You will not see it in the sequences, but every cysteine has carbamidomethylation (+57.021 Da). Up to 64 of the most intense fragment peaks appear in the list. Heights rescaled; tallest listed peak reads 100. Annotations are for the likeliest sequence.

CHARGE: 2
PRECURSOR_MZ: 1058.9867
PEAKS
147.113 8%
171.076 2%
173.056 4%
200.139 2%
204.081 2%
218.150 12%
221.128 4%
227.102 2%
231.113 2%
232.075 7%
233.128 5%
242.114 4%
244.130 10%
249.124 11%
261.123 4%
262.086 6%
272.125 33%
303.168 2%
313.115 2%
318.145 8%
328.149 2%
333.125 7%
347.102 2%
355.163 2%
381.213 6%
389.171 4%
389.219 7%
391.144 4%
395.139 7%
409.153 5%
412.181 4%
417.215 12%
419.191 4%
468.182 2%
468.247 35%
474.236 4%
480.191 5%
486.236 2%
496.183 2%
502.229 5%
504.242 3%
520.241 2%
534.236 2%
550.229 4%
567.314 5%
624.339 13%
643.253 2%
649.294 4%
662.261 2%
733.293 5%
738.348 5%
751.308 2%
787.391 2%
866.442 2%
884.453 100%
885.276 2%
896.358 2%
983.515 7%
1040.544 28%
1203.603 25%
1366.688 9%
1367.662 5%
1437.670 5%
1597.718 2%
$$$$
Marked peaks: {"147.113": "y1", "218.150": "y2", "381.213": "y3", "468.247": "y4", "567.314": "y5", "624.339": "y6", "787.391": "y7", "884.453": "y8", "983.515": "y9", "1040.544": "y10", "1203.603": "y11", "1366.688": "y12", "1597.718": "y14", "173.056": "b2", "272.125": "b3", "419.191": "b4", "520.241": "b5", "751.308": "b7", "200.139": "y2-H2O", "866.442": "y8-H2O", "502.229": "b5-H2O", "662.261": "b6-H2O", "733.293": "b7-H2O", "896.358": "b8-H2O", "244.130": "a3", "204.081": "internal-CA-CO", "221.128": "internal-FT-CO", "231.113": "internal-FT-H2O", "232.075": "internal-CA", "233.128": "internal-PY-CO", "249.124": "internal-FT", "261.123": "internal-PY", "262.086": "internal-TC", "318.145": "internal-PYG", "333.125": "internal-TCA", "391.144": "internal-FTC-H2O", "395.139": "internal-CAY", "409.153": "internal-FTC", "417.215": "internal-YGVP", "480.191": "internal-FTCA", "496.183": "internal-TCAY"}
Potential peptides:
#1 DGVFTCAYYGVPYGVSYAK, secure
Mass error: -1.1 ppm | Intensity explained: 85% | Backbone bonds with an ion: 16 of 18 | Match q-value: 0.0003 | Neutral mass: 2115.959 Da | Residues whose order the peaks leave open: D1-G2, C6-A7

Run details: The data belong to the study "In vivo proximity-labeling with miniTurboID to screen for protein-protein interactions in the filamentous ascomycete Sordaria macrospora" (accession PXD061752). Organism: Sordaria macrospora. Experimental condition: material: mycelium, biotin affinity-enriched proteins; medium: Biomalt maize medium. Peptides were produced with trypsin as the protease. For these measurements the instrument was Q Exactive HF. Fragments with a clear isotope pattern were recalculated as singly charged ions.